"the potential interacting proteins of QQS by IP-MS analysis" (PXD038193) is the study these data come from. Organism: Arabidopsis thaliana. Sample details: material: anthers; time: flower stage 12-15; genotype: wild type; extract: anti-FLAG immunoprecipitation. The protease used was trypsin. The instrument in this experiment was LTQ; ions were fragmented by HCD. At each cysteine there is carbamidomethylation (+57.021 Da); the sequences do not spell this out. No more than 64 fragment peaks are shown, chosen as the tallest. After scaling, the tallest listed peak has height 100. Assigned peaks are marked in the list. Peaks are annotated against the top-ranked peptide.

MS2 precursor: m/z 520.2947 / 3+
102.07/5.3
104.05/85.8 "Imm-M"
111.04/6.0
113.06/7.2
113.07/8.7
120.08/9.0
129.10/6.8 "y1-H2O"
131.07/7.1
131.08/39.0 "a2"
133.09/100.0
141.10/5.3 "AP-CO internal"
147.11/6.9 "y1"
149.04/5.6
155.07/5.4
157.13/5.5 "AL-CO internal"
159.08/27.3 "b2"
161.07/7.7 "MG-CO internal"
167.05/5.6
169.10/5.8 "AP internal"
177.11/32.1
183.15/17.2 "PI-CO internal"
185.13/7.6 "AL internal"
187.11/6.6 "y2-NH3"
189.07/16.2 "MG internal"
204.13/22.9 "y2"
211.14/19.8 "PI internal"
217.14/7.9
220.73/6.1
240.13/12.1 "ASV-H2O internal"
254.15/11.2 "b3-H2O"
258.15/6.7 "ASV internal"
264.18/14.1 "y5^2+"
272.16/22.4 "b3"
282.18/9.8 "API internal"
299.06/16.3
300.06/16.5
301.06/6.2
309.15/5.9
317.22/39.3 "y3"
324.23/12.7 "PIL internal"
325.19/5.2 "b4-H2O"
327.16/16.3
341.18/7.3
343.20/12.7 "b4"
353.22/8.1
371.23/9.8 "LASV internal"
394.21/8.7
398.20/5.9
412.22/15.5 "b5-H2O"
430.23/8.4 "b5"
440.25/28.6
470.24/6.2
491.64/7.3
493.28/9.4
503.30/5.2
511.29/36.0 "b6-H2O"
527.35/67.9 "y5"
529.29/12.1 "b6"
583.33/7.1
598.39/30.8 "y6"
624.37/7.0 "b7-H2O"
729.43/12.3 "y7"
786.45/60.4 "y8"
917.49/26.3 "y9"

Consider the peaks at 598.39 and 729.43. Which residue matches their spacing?
Subtraction gives 131.04, which matches the residue mass of methionine (M) (131.04).

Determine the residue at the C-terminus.
Residue: lysine (K).

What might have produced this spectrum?
SALASVIMGMAPILGK
Estimated probability: 0.99

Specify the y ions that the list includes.
y1, y2, y3, y5, y6, y7, y8 and y9.

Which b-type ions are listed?
b2, b3, b4, b5 and b6.

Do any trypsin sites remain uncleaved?
No site was missed.

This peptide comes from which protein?
Serine/threonine-protein phosphatase 2A 65 kDa regulatory subunit A alpha isoform (PP2AA1, Q38845), residues 337 to 352.